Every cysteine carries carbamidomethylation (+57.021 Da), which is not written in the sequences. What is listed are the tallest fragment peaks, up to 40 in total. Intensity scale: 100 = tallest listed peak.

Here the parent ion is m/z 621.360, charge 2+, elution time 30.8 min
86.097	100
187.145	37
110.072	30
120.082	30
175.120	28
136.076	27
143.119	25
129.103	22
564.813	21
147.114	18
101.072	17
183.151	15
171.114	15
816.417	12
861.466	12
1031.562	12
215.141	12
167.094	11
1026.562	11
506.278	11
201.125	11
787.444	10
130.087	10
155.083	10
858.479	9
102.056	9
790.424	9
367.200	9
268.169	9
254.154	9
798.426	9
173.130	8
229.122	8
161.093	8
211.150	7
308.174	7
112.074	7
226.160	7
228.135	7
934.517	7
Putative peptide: LPGLAK[Formyl]QPSFR
Certainty: strong
Next best: nothing close
Mods: formylation on K6
Elemental formula: C57H92N16O15
Calculated mass: 1240.6928 Da
Cleavages seen: 7 of 10
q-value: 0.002
Taxon: Homo sapiens
Measured neutral mass: 1240.705 Da
Assignments:
ion	m/z
y1	175.120
y4	506.278
y6	790.424
y7	861.466
y9	1031.562
y10(2+)	564.813
b2	211.150
b3	268.169
a2	183.151
imm. L/I	86.097
imm. Q	101.072
imm. F	120.082

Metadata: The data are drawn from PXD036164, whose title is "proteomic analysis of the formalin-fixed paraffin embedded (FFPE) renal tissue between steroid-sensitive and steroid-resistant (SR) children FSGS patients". The sample was prepared from Homo sapiens. Conditions of this sample: material: kidney biopsy, formalin-fixed paraffin-embedded; clinical group: focal segmental glomerulosclerosis (children). For digestion, trypsin was used. Spectra were recorded on Q Exactive HF using HCD fragmentation.